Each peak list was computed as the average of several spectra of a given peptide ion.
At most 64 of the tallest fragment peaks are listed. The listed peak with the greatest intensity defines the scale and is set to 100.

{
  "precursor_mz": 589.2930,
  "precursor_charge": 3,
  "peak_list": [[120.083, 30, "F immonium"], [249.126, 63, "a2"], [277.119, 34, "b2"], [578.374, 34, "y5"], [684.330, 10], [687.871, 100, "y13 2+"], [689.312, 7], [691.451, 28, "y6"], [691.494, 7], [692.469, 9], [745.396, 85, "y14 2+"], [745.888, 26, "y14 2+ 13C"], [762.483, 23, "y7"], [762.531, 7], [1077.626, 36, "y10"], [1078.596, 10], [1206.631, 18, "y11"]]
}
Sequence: FEDPAEGEEALVGKFK
Match probability: 90%
Intensity explained: 91%
Backbone bonds with an ion: 7 of 15
Source protein: V-type proton ATPase catalytic subunit A (P49087)
Location: 528-543
Taxon: Zea mays
Order taken from the database: F1-E2, P4-A5, G7-E9, V12-K16

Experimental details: The sample comes from Zea mays. Fragmentation used: CID.